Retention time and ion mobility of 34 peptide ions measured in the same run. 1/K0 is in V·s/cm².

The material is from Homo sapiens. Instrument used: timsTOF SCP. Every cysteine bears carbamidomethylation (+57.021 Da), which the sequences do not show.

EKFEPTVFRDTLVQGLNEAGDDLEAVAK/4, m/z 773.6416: 57.0 min, 1/K0 1.002
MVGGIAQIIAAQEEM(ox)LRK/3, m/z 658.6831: 48.7 min, 1/K0 0.904
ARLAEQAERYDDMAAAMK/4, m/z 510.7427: 28.2 min, 1/K0 0.767
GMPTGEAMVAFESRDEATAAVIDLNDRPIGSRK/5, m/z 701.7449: 43.8 min, 1/K0 0.941
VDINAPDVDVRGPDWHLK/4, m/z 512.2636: 38.0 min, 1/K0 0.784
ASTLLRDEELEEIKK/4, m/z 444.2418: 27.8 min, 1/K0 0.738
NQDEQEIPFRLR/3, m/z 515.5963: 32.8 min, 1/K0 0.807
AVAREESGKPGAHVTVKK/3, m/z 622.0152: 11.0 min, 1/K0 0.903
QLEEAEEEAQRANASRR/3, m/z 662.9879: 16.1 min, 1/K0 0.904
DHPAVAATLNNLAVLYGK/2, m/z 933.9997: 46.8 min, 1/K0 1.158
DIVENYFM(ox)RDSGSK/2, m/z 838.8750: 35.9 min, 1/K0 1.065
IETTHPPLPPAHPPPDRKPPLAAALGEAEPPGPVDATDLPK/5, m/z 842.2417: 39.9 min, 1/K0 1.021
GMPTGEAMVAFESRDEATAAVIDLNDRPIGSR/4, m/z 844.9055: 46.5 min, 1/K0 1.072
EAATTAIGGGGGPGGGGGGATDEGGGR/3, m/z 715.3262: 18.3 min, 1/K0 0.961
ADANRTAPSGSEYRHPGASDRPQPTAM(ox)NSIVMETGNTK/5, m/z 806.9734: 26.0 min, 1/K0 0.997
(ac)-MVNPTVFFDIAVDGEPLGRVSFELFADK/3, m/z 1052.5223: 64.8 min, 1/K0 1.107
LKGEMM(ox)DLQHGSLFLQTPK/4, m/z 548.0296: 40.5 min, 1/K0 0.826
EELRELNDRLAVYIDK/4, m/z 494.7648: 37.7 min, 1/K0 0.801
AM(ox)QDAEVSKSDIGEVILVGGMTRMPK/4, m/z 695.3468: 43.7 min, 1/K0 0.997
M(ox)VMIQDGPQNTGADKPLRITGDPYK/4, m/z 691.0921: 31.0 min, 1/K0 0.960
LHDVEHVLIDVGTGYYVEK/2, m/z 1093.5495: 41.4 min, 1/K0 1.258
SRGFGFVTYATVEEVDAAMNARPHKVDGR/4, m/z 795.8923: 45.1 min, 1/K0 0.993
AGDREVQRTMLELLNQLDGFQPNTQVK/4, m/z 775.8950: 58.3 min, 1/K0 0.921
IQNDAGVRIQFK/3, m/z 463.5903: 26.8 min, 1/K0 0.761
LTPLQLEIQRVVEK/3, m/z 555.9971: 45.7 min, 1/K0 0.821
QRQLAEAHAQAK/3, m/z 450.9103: 10.8 min, 1/K0 0.793
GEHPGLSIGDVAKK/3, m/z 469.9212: 21.0 min, 1/K0 0.796
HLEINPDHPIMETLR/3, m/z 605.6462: 33.4 min, 1/K0 0.909
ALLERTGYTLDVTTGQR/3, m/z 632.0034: 33.6 min, 1/K0 0.920
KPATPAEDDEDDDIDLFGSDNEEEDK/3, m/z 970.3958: 34.4 min, 1/K0 1.006
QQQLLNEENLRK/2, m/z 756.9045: 21.2 min, 1/K0 1.025
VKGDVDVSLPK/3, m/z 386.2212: 23.4 min, 1/K0 0.747
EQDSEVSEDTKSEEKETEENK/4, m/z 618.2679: 12.2 min, 1/K0 0.877
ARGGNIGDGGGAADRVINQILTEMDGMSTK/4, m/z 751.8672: 57.4 min, 1/K0 0.992